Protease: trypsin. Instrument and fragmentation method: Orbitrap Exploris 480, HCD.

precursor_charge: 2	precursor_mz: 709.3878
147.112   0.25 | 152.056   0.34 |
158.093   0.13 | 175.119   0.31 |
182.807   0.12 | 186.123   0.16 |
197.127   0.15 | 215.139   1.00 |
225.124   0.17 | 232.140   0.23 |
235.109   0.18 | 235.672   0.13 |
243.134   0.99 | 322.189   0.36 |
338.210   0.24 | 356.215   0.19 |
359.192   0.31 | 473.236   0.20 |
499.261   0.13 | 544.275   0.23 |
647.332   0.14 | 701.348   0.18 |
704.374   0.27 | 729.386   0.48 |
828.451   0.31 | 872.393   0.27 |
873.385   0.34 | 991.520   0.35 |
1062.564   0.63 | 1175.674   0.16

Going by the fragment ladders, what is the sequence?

Converting the precursor at m/z 709.3878 (2+) to neutral mass gives 1416.761 Da.

Take water plus a proton (19.018) as the start and read the y series from the C-terminus:
y1 147.112: +128.094 = K
y3 359.192: +212.080 = possibly D + P (order not shown)
y4 473.236: +114.044 = N
y5 544.275: +71.039 = A
y6 729.386: +185.111 = K(+57.02)
y7 828.451: +99.065 = V
y8 991.520: +163.069 = Y
y9 1062.564: +71.044 = A
MH+ - last y ion: 355.20 = a gap, not read here

b ions in order from the N-terminus, measured from a proton (1.007):
b2 243.134: +242.127 = possibly E + L/I, or K + N (order not shown)
b3 356.215: +113.081 = L/I

These steps get as far as {242.127}LAYVK(+57.02)AN{212.080}K, leaving the gaps open. L stands for leucine or isoleucine, which have the same mass.

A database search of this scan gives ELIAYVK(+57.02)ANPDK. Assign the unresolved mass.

EL accounts for the 242.127 gap (calc. 242.127).
PD accounts for the 212.080 gap (calc. 212.080).
Whole peptide: calculated 1416.761 Da, measured 1416.761.

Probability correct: 90%
Fragment matches:
m/z 147.112: y1
m/z 215.139: a2
m/z 225.124: b2-H2O
m/z 235.109: AY internal
m/z 243.134: b2
m/z 338.210: b3-H2O
m/z 356.215: b3
m/z 359.192: y3
m/z 473.236: y4
m/z 544.275: y5
m/z 729.386: y6
m/z 828.451: y7
m/z 991.520: y8
m/z 1062.564: y9